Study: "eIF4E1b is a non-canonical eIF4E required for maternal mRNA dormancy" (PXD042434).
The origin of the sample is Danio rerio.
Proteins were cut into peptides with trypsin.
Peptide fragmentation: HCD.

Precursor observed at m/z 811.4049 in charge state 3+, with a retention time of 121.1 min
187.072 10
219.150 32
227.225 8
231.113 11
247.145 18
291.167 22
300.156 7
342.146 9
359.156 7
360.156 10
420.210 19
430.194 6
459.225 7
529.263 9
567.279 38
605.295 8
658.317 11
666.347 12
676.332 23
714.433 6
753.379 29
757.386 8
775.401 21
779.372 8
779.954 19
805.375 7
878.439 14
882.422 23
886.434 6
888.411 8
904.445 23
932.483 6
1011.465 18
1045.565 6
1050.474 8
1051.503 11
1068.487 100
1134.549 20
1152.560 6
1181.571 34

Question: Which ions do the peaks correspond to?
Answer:
y3	291.167
y4	420.210
y5	567.279
y6	666.347
y7	753.379
y8	882.422
y9	1011.465
y10	1068.487
y11	1181.571
b2	247.145
b5	605.295
b6	676.332
b7	775.401
b8	904.445
b9	1051.503
b10	1152.560
y10-18	1050.474
b4-18	459.225
b6-18	658.317
b7-18	757.386
b8-18	886.434
b10-18	1134.549
a2	219.150
GE internal	187.072
AVE internal	300.156
TEQ internal	359.156
TEQA internal	430.194

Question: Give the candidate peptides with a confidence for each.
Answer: FVTEQAVEFTVLGEESVFEGSK [almost certain, 99%]

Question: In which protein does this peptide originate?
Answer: Eukaryotic translation initiation factor 4 gamma 1-like isoform X1 (eif4g1b, A0AC58HE06), residues 1508 to 1529.

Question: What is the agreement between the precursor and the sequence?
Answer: That is an error of +5.5 ppm, since the calculated m/z is 811.4004.

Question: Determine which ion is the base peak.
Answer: The peak at m/z 1068.487 is the ion y10, which here means the last 10 residues (GEESVFEGSK), charge 1+.

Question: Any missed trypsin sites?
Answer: Zero missed sites.